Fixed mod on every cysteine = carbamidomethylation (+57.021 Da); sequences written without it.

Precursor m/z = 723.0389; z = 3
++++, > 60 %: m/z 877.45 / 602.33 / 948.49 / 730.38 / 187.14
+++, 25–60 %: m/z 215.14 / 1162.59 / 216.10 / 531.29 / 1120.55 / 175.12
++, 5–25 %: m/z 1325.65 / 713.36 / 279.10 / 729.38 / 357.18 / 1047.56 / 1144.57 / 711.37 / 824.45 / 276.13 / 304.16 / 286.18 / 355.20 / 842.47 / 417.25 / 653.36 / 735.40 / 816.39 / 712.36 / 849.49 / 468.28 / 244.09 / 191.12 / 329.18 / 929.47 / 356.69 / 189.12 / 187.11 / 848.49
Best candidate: TLASINELYDVAFQANLER 0.99
Modifications: none | Calculated monoisotopic mass: 2166.0957 Da | Matched intensity: 89% | Bond coverage: 14 of 18 | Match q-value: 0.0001 | Protein match: 3-dehydroquinate synthase (aroB, P73997) | Protein's organism: Synechocystis sp. | Precursor neutral mass: 2166.095 Da | Order taken from the database: T1-L2, S4-E7
Fragment ions:
- 175.12: y1+
- 187.14: a2+
- 215.14: b2+
- 216.10: int(NE-CO)
- 244.09: int(NE)
- 276.13: int(FQ)
- 279.10: int(YD)
- 286.18: b3+
- 304.16: y2+
- 355.20: b4-H2O+
- 356.69: y6-H2O++
- 357.18: int(INE)
- 417.25: y3+
- 468.28: b5-H2O+
- 531.29: y4+
- 602.33: y5+
- 711.37: b7-H2O+
- 712.36: b7-NH3+
- 713.36: y6-NH3+
- 729.38: b7+
- 730.38: y6+
- 824.45: b8-H2O+
- 877.45: y7+
- 948.49: y8+
- 1047.56: y9+
- 1120.55: b10+
- 1144.57: y10-H2O+
- 1162.59: y10+
- 1325.65: y11+

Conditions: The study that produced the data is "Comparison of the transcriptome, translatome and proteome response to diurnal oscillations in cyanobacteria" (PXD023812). The biological source of the sample is Synechocystis sp. PCC 6803 substr. GT-I. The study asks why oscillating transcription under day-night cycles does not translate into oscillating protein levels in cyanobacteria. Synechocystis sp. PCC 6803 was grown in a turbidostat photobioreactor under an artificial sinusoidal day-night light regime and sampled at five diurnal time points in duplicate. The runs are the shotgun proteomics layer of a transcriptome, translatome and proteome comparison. Sample conditions: strain: PCC 6803 substrain GT-I; material: cells; medium: BG-11; setting: turbidostat photobioreactor, artificial day-night light regime, 7% CO2. Digestion protease: trypsin. These are HCD spectra acquired on Q Exactive HF.